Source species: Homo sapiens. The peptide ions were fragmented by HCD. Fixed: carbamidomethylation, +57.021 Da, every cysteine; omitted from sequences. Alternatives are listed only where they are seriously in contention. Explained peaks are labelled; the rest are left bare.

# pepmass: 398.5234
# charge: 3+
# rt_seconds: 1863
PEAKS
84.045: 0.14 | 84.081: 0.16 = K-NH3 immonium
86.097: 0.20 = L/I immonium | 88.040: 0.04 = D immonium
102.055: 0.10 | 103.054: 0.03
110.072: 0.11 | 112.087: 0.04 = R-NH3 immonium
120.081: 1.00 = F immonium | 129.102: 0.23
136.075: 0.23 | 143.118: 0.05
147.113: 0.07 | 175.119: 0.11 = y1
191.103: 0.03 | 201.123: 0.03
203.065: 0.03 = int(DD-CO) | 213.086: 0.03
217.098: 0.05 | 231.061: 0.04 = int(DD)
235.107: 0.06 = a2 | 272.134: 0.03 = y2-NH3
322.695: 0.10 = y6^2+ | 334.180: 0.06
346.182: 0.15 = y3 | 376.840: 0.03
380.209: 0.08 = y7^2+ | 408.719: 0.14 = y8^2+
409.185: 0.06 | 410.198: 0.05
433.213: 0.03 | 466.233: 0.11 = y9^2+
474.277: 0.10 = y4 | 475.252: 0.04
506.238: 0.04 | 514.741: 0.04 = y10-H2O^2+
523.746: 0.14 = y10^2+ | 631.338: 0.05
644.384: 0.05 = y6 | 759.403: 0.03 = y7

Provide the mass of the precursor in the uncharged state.
Neutral mass: 1192.548 Da; formula: (m/z − 1.00728) × 3.

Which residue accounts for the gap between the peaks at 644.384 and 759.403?
For a gap of 115.019, the match is asparagine (N) with deamidation, with residue mass 115.027.

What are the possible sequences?
1. FDDGN[+0.9840]GLKGNR | very high

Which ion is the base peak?
That's F immonium at m/z 120.081, in other words the immonium ion of phenylalanine.

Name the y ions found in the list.
y1, y3, y4, y6, y7, y8, y9 and y10.

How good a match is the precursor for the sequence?
Theoretical m/z = 398.5230, thus error = +0.9 ppm.

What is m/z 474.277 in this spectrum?
m/z 474.277 represents y4, namely the last 4 residues (KGNR), charge 1+.